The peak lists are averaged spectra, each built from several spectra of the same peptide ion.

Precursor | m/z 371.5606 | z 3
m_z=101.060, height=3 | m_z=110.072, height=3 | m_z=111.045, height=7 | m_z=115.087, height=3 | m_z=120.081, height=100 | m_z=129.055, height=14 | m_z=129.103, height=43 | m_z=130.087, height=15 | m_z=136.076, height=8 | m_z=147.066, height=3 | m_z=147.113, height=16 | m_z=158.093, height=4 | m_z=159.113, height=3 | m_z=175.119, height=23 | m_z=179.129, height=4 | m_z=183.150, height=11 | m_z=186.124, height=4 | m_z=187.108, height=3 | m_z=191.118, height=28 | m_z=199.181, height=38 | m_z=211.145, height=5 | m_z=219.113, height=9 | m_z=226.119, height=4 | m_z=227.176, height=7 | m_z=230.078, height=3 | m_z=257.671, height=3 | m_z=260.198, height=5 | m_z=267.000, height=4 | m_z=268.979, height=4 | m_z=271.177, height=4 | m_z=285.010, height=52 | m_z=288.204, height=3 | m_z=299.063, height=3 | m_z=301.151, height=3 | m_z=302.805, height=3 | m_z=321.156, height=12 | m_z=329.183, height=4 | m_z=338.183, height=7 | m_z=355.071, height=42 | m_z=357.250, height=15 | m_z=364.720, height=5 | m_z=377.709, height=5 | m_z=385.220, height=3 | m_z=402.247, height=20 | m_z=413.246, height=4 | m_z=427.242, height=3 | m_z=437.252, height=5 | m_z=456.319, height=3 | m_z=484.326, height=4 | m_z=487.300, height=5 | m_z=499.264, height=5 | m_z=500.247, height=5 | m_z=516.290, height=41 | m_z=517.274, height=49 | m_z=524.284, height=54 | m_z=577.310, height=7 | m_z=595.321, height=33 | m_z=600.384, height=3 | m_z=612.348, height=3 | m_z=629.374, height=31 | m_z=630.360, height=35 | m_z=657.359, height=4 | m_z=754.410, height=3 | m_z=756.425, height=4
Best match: GKDKLDVPIK (confidence 0.90)
Mods: none | Explained intensity: 14% | Order taken from the database: G1-K2, K4-D6
Annotation:
  147.113 y1
  260.198 y2
  357.250 y3
  179.129 y3^2
  456.319 y4
  186.124 b2
  301.151 b3
  657.359 b6
  329.183 b6^2
  756.425 b7
  427.242 b8^2
  129.103 y1-H2O
  130.087 y1-NH3

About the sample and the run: Species sampled: Escherichia coli. Fragmentation was carried out by HCD.